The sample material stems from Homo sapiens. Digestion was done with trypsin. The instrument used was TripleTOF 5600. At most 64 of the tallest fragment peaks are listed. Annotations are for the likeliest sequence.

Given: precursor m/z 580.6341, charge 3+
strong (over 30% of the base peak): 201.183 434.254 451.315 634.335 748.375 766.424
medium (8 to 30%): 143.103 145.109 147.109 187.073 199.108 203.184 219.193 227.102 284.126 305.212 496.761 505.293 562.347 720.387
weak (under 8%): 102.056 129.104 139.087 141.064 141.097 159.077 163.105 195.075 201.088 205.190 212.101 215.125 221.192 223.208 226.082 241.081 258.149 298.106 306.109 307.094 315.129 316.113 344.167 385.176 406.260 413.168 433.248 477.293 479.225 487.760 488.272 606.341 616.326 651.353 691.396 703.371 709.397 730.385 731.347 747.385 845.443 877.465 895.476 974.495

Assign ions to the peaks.
102.056 is imm(E); 199.108 is internal PE-CO; 201.088 is internal AE; 212.101 is internal NP; 227.102 is internal PE; 284.126 is internal PEG; 305.212 is tag ion; 315.129 is internal AEN; 316.113 is internal EGE; 406.260 is a1+; 413.168 is internal PEGE; 434.254 is b1+; 451.315 is y1+; 477.293 is a2+; 487.760 is y6-H2O++; 496.761 is y6++; 505.293 is b2+; 562.347 is y2-H2O+; 606.341 is a3+; 616.326 is b3-H2O+; 634.335 is b3+; 691.396 is y3-H2O+; 709.397 is y3+; 720.387 is a4+; 731.347 is b4-NH3+; 748.375 is b4+; 766.424 is y4+; 845.443 is b5+; 877.465 is y5-H2O+; 895.476 is y5+; 974.495 is y6-H2O+

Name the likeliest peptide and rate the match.
(itraq8)-EAENPEGEEK(itraq8) (prob. 99%)

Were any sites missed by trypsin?
None.

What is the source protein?
Hepatoma-derived growth factor (HDGF, P51858), residues 171 to 180.